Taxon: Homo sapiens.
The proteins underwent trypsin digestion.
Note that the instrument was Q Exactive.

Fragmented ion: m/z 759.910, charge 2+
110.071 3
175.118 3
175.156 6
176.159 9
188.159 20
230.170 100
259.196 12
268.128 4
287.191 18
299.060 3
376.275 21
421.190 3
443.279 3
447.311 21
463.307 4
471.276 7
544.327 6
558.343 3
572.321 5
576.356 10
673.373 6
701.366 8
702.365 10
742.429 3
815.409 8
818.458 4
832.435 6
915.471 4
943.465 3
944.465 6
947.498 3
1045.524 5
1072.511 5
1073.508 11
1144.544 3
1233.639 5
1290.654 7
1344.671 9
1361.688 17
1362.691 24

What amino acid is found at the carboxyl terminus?
That is lysine (K).

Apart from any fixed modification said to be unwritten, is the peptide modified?
Yes, it carries a TMT 6/10/11-plex tag on the N-terminus and a TMT 6/10/11-plex tag on K10.

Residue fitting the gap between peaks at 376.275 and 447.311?
A residue mass of 71.037, that of alanine (A), matches the observed gap of 71.036.

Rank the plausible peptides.
1. [TMT6plex]-GPSTENQEAK[TMT6plex]: 0.99

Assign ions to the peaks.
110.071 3 unassigned
175.118 3 unassigned
175.156 6 unassigned
176.159 9 unassigned
188.159 20 unassigned
230.170 100 tag ion
259.196 12 a1
268.128 4 unassigned
287.191 18 b1
299.060 3 unassigned
376.275 21 y1
421.190 3 unassigned
443.279 3 a3
447.311 21 y2
463.307 4 unassigned
471.276 7 b3
544.327 6 a4
558.343 3 y3-H2O
572.321 5 b4
576.356 10 y3
673.373 6 a5
701.366 8 b5
702.365 10 unassigned
742.429 3 unassigned
815.409 8 b6
818.458 4 y5
832.435 6 unassigned
915.471 4 a7
943.465 3 b7
944.465 6 unassigned
947.498 3 y6
1045.524 5 unassigned
1072.511 5 b8
1073.508 11 unassigned
1144.544 3 unassigned
1233.639 5 unassigned
1290.654 7 unassigned
1344.671 9 unassigned
1361.688 17 unassigned
1362.691 24 unassigned

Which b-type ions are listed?
b1, b3, b4, b5, b6, b7 and b8.

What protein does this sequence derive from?
Golgi-specific brefeldin A-resistance guanine nucleotide exchange factor 1 (GBF1, Q92538), residues 1096 to 1105.

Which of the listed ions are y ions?
y1, y2, y3, y5 and y6.